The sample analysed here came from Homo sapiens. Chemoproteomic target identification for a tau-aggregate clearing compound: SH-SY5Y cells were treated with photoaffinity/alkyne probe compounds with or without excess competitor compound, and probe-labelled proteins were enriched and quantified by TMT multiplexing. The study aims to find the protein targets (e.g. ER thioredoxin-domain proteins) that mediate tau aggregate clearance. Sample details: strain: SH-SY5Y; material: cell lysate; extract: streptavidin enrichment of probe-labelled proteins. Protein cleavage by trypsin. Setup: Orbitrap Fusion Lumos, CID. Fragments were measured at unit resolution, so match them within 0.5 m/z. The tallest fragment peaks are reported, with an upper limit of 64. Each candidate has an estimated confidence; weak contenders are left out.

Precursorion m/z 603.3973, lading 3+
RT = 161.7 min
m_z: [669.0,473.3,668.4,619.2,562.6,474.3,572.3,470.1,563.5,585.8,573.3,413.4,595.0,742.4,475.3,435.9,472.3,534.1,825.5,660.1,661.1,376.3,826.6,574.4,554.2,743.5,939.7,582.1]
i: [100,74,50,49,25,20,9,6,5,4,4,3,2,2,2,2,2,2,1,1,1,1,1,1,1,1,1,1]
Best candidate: [TMT6plex]-GVVNLLLQGLVPK[TMT6plex] (very high, 99%)
Error: -0.0 ppm; Matched intensity: 66%; Cleavages seen: 6 of 12; Observed mass: 1807.170 Da
Labelled peaks: b6 2+ = 413.4 | b7 2+ = 470.1 | y2 = 473.3 | y2 iso1 = 474.3 | b9 2+ = 562.6 | y3 = 572.3 | y3 iso1 = 573.3 | b10 2+ = 619.2 | b11 2+ = 668.4 | y5 = 742.4 | y5 iso1 = 743.5 | b6 = 825.5